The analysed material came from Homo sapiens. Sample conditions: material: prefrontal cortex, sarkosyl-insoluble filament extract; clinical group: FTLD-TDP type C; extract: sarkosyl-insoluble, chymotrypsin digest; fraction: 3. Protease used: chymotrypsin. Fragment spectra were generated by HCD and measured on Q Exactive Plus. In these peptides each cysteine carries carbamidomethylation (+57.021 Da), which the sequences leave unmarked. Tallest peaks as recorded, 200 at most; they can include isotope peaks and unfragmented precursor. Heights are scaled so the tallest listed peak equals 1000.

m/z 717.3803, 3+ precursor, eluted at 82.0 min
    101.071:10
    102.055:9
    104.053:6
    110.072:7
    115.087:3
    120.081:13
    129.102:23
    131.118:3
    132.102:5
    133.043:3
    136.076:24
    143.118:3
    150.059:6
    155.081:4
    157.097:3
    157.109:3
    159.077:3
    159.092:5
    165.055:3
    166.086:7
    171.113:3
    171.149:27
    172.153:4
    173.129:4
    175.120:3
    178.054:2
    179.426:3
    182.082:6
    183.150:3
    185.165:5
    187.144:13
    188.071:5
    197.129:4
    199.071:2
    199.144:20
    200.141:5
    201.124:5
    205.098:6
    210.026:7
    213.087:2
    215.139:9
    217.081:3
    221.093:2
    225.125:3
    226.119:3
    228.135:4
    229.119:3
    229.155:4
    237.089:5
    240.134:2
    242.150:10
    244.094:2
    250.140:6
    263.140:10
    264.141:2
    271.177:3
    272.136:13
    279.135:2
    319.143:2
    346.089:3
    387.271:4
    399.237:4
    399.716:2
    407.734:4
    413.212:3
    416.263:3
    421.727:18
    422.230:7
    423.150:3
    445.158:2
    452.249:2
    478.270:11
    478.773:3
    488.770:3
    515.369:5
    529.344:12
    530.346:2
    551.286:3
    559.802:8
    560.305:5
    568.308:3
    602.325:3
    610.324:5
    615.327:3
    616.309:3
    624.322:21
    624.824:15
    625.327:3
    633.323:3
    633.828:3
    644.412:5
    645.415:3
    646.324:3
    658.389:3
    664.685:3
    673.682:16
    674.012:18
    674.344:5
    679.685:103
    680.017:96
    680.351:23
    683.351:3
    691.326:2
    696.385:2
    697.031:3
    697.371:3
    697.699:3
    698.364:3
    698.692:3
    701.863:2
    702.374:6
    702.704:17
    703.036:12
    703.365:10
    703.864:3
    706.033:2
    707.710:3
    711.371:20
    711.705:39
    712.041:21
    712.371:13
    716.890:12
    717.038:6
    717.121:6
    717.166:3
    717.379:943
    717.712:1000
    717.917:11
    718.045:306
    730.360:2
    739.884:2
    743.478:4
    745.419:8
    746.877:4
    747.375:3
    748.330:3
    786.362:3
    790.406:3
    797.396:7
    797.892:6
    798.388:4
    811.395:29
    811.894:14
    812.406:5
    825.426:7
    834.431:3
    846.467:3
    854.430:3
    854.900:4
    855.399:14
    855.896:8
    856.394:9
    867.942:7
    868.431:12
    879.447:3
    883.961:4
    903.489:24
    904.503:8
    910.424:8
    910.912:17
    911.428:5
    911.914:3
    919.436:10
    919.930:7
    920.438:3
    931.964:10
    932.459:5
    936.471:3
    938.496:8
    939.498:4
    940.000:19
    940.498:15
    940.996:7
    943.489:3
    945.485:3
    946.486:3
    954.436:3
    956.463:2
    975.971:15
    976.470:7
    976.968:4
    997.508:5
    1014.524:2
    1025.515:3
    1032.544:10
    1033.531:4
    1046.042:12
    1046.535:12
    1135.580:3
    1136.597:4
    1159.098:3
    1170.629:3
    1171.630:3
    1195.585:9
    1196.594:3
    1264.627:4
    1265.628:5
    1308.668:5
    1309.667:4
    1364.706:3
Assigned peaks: 101.071 = immonium Q, 102.055 = immonium E, 132.102 = y1, 136.076 = immonium Y, 250.140 = b4²⁺, 271.177 = y2-NH3, 272.136 = b2, 399.237 = y3-NH3, 413.212 = b7-NH3²⁺, 416.263 = y3, 421.727 = b7²⁺, 422.230 = b7²⁺ isotope, 452.249 = y8²⁺, 478.270 = b8²⁺, 478.773 = b8²⁺ isotope, 529.344 = y4, 530.346 = y4 isotope, 551.286 = b9-NH3²⁺, 559.802 = b9²⁺, 560.305 = b9²⁺ isotope, 624.322 = b10²⁺, 624.824 = b10²⁺ isotope, 625.327 = b10²⁺ 2nd isotope, 646.324 = y11-NH3²⁺, 658.389 = y5, 696.385 = b6-NH3, 711.371 = parent-H2O³⁺, 711.705 = parent-NH3³⁺, 712.041 = parent-NH3³⁺ isotope, 712.371 = parent-NH3³⁺ 2nd isotope, 717.379 = parent³⁺, 717.712 = parent³⁺ isotope, 718.045 = parent³⁺ 2nd isotope, 745.419 = y6, 746.877 = b13²⁺, 747.375 = b13²⁺ isotope, 811.395 = b14²⁺, 811.894 = b14²⁺ isotope, 825.426 = b7-NH3, 846.467 = y7, 867.942 = b15²⁺, 903.489 = y8, 931.964 = b16²⁺, 932.459 = b16²⁺ isotope, 938.496 = b8-NH3, 939.498 = b8-NH3 isotope, 940.000 = y16²⁺, 940.498 = y16²⁺ isotope, 940.996 = y16²⁺ 2nd isotope, 997.508 = y17²⁺, 1014.524 = y9-H2O, 1195.585 = y10, 1196.594 = y10 isotope, 1308.668 = y11, 1309.667 = y11 isotope
Suggested sequence: RDARITEIYEGTSEIQRL (confident, 99%)
Monoisotopic mass: 2149.1127 Da; Precursor mass error: +2.9 ppm; Matched intensity: 73%; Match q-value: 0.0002; Protein match: Short-chain specific acyl-CoA dehydrogenase, mitochondrial (ACADS, P16219); Position in protein: 383-400; Taxon: Homo sapiens; Neutral mass: 2149.119 Da